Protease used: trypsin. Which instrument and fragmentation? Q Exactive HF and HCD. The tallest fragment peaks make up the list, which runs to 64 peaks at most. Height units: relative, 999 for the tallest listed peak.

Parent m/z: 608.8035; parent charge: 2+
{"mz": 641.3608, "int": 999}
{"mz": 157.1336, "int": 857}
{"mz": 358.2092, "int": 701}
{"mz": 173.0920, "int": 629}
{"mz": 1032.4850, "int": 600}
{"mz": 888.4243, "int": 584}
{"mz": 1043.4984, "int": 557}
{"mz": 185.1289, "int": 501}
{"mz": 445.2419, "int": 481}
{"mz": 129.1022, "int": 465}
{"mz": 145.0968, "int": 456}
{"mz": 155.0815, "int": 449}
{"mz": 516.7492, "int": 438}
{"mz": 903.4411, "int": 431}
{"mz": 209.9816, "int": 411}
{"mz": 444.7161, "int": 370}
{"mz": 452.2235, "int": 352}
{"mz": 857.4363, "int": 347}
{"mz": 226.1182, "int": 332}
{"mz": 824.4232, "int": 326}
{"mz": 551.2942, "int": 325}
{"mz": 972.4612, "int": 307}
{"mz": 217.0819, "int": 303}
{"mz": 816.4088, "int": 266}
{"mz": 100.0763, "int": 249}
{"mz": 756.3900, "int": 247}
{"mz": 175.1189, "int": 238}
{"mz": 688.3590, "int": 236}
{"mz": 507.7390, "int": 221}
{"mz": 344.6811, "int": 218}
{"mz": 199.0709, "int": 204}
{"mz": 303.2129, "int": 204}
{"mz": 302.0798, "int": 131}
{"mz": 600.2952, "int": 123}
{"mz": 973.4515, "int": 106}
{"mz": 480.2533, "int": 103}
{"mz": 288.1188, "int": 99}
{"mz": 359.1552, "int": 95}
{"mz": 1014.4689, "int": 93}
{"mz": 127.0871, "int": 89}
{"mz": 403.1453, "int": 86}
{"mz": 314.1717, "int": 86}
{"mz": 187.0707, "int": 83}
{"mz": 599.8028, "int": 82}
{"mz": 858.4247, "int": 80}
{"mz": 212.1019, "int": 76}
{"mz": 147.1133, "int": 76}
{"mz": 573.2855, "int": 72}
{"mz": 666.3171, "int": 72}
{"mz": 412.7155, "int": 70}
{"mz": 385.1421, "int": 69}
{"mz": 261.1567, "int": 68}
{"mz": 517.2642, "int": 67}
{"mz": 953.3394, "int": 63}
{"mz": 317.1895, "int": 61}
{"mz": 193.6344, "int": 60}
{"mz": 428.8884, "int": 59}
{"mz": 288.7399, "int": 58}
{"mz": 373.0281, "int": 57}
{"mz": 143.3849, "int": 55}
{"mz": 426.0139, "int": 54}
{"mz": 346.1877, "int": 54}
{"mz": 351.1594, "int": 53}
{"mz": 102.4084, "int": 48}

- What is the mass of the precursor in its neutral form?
  Multiplying (m/z − 1.00728) by 2 gives a neutral mass of 1215.592 Da.

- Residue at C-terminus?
  Arginine, written R.

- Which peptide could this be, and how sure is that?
  AIESGAHAYAAR 90%

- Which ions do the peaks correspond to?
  {"y(1) +R": 175.1189, "y(3) +AA": 317.1895, "y(4) +Y": 480.2533, "y(5) +A": 551.2942, "y(6) +H": 688.3590, "y(6)²⁺": 344.6811, "y(8) +GA": 816.4088, "y(9) +S": 903.4411, "y(9)²⁺": 452.2235, "y(10) +E": 1032.4850, "y(10)²⁺": 516.7492, "y(11)²⁺ +I": 573.2855, "b(2) +AI": 185.1289, "b(3) +E": 314.1717, "b(7)": 666.3171, "y(10)-H2O": 1014.4689, "y(10)-H2O²⁺": 507.7390, "a(2)": 157.1336, "prec-H2O²⁺": 599.8028, "prec-NH3²⁺": 600.2952}